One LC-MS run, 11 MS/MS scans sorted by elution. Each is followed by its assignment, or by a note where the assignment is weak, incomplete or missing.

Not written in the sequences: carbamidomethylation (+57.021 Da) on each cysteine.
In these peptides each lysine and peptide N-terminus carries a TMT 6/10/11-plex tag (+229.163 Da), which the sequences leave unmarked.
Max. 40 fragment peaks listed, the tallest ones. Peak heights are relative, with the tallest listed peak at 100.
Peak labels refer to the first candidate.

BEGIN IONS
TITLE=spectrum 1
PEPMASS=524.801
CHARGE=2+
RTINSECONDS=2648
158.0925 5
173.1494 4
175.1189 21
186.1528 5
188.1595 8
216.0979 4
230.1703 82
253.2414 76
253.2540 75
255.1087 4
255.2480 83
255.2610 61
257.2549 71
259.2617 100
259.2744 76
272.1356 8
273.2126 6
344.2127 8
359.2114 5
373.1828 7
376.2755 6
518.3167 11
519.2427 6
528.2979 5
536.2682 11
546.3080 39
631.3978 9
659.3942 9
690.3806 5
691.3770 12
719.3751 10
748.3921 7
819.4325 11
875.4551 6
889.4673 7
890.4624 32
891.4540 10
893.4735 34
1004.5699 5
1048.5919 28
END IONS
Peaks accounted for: y1 +R 175.1189, y6 691.3770, y7 +G 748.3921, b4 546.3080, b5 +I 659.3942, y1-NH3 158.0925, y2-NH3 272.1356, y3-NH3 373.1828, b4-H2O 528.2979, a1 273.2126, a4 518.3167, a5 631.3978, precursor 1048.5919, cleaved tag 230.1703
Suggested sequence: AGSTITNR (confidence 0.90)
Mods: only the fixed ones | Formula: C40[13C]4H78N13[15N]O15 | Protein: Nuclear pore complex protein Nup210 (MGAL_10B008439, A0A8B6F7I0) | Observed mass: 1047.587 Da

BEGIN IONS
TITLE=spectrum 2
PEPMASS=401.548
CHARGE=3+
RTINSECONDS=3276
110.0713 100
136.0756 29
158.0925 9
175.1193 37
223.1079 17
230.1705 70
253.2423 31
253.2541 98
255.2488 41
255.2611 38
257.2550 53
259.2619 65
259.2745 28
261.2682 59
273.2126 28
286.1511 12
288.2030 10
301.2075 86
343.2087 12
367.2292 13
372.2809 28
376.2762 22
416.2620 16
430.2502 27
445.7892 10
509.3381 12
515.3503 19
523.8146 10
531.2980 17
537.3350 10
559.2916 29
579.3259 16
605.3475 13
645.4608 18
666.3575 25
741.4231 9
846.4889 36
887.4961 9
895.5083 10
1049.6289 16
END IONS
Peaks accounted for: none made
Suggested sequence: no peptide assigned
Observed mass: 1201.622 Da

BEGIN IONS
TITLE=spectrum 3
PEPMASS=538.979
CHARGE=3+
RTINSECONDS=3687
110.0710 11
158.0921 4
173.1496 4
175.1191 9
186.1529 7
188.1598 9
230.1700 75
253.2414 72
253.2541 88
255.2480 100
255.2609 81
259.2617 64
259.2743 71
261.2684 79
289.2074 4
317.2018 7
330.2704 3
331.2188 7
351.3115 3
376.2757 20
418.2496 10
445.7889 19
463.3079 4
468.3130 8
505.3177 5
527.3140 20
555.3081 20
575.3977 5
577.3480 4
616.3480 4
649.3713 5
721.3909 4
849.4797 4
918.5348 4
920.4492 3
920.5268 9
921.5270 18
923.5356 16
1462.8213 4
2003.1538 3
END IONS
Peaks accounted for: y1 +K 376.2757, y3 +SN 577.3480, b1 +T 331.2188, b2 +S 418.2496, b3 +H 555.3081, a3 527.3140, immonium H 110.0710, cleaved tag 230.1700
Suggested sequence: TSHLIEQSNK (confidence 0.40)
Observed mass: 1613.915 Da

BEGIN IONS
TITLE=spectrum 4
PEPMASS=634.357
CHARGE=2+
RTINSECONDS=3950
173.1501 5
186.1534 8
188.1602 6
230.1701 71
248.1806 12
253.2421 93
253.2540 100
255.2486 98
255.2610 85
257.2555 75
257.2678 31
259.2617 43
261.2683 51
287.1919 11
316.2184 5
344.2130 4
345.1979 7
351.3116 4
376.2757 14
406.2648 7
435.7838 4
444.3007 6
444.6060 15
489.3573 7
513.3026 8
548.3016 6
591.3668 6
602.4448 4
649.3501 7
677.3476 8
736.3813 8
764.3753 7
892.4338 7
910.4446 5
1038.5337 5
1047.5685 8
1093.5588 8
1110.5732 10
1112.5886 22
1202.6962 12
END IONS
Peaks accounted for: y1 +K 376.2757, y3 +SQ 591.3668, b1 +G 287.1919, b3 +FN 548.3016, b4 +E 677.3476, b5 +S 764.3753, b6 +Q 892.4338, a2 406.2648, a4 649.3501, a5 736.3813, cleaved tag 230.1701
Suggested sequence: GFNESQK (confidence 0.60)
Observed mass: 1266.699 Da

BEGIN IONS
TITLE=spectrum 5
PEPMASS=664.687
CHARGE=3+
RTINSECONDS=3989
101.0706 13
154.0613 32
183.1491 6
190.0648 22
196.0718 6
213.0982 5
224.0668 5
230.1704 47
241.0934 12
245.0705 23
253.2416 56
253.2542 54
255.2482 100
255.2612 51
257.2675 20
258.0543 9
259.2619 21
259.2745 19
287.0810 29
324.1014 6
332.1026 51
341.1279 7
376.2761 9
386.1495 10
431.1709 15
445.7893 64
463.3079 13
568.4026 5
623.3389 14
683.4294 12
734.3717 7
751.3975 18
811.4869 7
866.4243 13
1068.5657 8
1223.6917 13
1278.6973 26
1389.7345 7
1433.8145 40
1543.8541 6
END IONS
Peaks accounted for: none made
Suggested sequence: no peptide assigned
Observed mass: 1991.039 Da

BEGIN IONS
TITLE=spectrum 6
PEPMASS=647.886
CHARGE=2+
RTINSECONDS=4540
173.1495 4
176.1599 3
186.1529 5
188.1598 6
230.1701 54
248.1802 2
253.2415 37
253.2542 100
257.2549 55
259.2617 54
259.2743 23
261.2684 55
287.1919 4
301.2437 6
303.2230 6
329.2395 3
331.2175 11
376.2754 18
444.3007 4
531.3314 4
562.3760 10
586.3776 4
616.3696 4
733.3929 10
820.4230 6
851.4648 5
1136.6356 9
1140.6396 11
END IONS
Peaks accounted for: y1 +K 376.2754, y3 +SV 562.3760, y6 +SSD 851.4648, b1 +T 331.2175, b2 +L 444.3007, b3 +S 531.3314, b5 +SD 733.3929, b6 +S 820.4230, a1 303.2230, cleaved tag 230.1701
Suggested sequence: TLSSDSVK (confidence 0.90)
Mods: only the fixed ones | Formula: C50[13C]8H101N11[15N]2O19 | Protein: Isoleucine--tRNA ligase, cytoplasmic (MGAL_10B019699, A0A8B6DZ60) | Observed mass: 1293.757 Da

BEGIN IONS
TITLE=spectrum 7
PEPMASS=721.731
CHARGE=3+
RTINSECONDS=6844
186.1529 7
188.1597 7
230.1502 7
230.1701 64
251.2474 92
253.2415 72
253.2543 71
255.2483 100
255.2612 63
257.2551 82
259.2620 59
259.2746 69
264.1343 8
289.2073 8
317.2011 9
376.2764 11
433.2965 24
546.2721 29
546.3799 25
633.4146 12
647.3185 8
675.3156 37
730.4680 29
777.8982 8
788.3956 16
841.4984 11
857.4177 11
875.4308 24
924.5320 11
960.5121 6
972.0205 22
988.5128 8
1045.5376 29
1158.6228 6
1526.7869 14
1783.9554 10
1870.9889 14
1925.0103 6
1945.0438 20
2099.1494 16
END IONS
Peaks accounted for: none made
Suggested sequence: none found
Observed mass: 2162.171 Da

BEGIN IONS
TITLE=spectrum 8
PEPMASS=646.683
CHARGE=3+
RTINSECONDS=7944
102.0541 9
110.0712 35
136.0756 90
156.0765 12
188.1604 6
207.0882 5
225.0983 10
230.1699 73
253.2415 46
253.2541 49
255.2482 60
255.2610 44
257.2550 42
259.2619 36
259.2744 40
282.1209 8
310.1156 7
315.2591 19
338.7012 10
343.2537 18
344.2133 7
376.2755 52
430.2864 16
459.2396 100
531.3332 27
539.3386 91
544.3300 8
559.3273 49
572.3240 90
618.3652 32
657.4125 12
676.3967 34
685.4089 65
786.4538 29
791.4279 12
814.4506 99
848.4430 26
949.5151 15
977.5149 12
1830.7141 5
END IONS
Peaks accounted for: none made
Suggested sequence: no peptide assigned
Observed mass: 1937.027 Da

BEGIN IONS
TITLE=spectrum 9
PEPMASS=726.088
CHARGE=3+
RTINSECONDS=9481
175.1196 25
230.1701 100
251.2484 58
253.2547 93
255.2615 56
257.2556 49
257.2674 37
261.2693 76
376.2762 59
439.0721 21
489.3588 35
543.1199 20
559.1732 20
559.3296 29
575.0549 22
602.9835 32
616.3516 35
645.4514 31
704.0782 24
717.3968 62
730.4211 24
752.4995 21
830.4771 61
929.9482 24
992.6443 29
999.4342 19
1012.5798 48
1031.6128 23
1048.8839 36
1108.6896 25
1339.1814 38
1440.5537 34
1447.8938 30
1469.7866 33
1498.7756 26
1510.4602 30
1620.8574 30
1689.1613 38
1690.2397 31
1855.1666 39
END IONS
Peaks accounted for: y1 +K 376.2762, y2 +L 489.3588, y4 +GV 645.4514, b3 +ETV 559.3296, b4 +G 616.3516, b5 +T 717.3968, b6 +L 830.4771, b8-H2O 1012.5798, cleaved tag 230.1701
Suggested sequence: ETVGTLLSIDSGEGVLK (confidence 0.90)
Mods: only the fixed ones | Formula: C90[13C]8H168N20[15N]2O32 | Protein: Transcription elongation factor SPT5 (MGAL_10B093014, A0A8B6DXZ5) | Observed mass: 2175.242 Da

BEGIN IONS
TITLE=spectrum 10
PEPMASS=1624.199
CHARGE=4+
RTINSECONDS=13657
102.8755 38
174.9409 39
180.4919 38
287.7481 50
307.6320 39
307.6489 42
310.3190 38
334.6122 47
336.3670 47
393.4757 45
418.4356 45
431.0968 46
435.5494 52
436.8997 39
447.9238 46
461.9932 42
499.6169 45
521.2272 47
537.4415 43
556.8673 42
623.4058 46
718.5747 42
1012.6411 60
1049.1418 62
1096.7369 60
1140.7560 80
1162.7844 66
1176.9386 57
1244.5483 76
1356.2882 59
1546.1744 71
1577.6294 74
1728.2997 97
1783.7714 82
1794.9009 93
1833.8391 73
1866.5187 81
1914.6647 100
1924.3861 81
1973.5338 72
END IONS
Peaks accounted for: none made
Suggested sequence: none found
Observed mass: 6492.767 Da

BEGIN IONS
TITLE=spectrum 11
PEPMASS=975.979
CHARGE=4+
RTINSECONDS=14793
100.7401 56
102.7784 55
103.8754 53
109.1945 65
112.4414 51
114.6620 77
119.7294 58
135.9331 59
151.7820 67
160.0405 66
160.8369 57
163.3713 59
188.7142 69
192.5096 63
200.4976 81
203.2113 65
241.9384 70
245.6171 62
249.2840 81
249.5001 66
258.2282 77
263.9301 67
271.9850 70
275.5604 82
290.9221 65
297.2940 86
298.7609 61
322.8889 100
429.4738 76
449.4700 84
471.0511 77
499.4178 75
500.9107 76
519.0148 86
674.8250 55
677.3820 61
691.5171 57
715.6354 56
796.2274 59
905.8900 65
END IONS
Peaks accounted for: y3 +DWK 677.3820
Suggested sequence: IVSGSMDCNLKMWDIHSGDCINTMDWK (confidence 0.50); or LTSSVSCALDEAAQALHRMRAEQQGQIAGAEGCR (confidence 0.10)
More than one sequence is compatible with the scan.
Observed mass: 3899.887 Da

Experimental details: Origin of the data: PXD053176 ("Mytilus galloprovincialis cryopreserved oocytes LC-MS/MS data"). The sample is from Mytilus galloprovincialis. The study tests how two cryoprotectants, dimethyl sulfoxide and ethylene glycol, affect Mediterranean mussel oocytes, either alone with flash freezing or followed by monitored slow freezing, against seawater controls. Oocytes from four females were split into five treatments. The 20 samples were TMT-labelled and pooled, so each run holds a mix of conditions. Sample conditions: material: oocytes; multiplexed conditions: seawater control, DMSO 1.5 M, ethylene glycol 1.5 M, each cryoprotectant with flash freezing or monitored slow freezing; fraction: 4. Enzyme: trypsin. Measured on LTQ Orbitrap Elite.